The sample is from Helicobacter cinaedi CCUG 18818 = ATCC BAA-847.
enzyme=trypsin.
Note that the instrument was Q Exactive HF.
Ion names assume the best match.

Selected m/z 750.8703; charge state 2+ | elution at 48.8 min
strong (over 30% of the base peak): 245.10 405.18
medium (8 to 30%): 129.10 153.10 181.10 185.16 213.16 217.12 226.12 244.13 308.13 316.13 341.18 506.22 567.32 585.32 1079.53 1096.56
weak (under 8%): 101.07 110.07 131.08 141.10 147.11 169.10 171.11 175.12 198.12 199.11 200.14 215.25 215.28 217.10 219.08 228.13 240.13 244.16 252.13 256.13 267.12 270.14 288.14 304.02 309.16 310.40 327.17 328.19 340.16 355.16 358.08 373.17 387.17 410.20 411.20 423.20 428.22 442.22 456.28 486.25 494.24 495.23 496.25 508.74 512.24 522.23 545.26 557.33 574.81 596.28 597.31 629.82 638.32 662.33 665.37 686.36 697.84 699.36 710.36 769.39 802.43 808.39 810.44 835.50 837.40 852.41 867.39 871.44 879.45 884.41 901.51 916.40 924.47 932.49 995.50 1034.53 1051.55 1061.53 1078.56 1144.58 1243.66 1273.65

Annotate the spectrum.
y_3 +M[Oxidation]AA: 308.13
y_4 +P: 405.18
y_5 +T: 506.22
y_9: 916.40
b_2 +VL: 213.16
b_3 +D: 328.19
b_4 +K: 456.28
b_5 +E: 585.32
b_7 +PQ: 810.44
b_8 +N: 924.47
b_9 +A: 995.50
b_10 +T: 1096.56
b_11++ +P: 597.31
y_3-CH4SO: 244.13
y_4-CH4SO: 341.18
y_4-H2O: 387.17
b_5-H2O: 567.32
b_10-H2O: 1078.56
b_10-NH3: 1079.53
b_12-NH3++: 662.33
b_13-NH3++: 697.84
a_2: 185.16
a_5: 557.33
int. ATP-H2O: 252.13
int. ATP: 270.14
int. PM[Oxidation]A: 316.13
int. PQN: 340.16
int. EPQ: 355.16
int. DKE: 373.17
int. PQNA: 411.20
int. LDKE: 486.25
int. PQNAT: 512.24
immonium Q: 101.07

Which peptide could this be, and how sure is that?
* VLDKEPQNATPM[Oxidation]AA [99%]